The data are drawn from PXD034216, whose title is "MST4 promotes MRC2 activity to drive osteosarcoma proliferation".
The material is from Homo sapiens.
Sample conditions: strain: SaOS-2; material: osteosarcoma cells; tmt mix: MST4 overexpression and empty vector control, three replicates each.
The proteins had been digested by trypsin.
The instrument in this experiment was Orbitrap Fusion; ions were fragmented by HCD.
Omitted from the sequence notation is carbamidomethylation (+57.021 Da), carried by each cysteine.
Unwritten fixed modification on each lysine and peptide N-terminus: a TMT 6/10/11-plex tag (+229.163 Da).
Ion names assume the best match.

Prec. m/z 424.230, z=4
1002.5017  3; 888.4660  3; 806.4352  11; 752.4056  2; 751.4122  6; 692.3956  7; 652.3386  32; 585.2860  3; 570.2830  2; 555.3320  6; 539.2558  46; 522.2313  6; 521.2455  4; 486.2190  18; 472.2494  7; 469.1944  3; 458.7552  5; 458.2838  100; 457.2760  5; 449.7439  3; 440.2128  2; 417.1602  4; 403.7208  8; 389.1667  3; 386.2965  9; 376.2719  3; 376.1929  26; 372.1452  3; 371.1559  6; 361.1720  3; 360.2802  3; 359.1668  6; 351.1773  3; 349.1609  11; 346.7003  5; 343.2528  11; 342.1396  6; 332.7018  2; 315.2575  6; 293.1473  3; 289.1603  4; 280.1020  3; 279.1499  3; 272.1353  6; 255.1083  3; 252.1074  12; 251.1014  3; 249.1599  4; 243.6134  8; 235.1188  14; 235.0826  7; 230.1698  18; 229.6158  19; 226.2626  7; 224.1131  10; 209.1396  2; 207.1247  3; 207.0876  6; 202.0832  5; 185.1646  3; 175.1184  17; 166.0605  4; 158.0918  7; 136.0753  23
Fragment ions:
175.12  y_1 +R
289.16  y_2 +N
376.19  y_3 +S
539.26  y_4 +Y
652.34  y_5 +L
751.41  y_6 +V
888.47  y_7 +H
1002.50  y_8 +N
570.28  y_9^2 +H
343.25  b_1 +L
458.28  b_2 +D
555.33  b_3 +P
692.40  b_4 +H
346.70  b_4^2
806.44  b_5 +N
403.72  b_5^2
472.25  b_6^2 +H
158.09  y_1-17
272.14  y_2-17
359.17  y_3-17
521.25  y_4-18
522.23  y_4-17
315.26  a_1
202.08  internal-SN
207.12  internal-PH-28
224.11  internal-HN-28
235.12  internal-PH
251.10  internal-YS
252.11  internal-HN
349.16  internal-PHN
351.18  internal-NHV
389.17  internal-HNH
486.22  internal-PHNH
585.29  internal-PHNHV
136.08  immonium Y
230.17  whole tag
Suggested sequence: LDPHNHVLYSNR, very strong, 99%
Modified residues: only the fixed ones
Monoisotopic mass: 1692.8899 Da
Intensity explained: 78%
Backbone bonds with an ion: 11 of 11
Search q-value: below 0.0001
Protein: Stress-induced-phosphoprotein 1 (STIP1, P31948)
Residues: 33-44
Protein's organism: Homo sapiens
Precursor neutral mass: 1692.891 Da
Order not shown by the fragments: none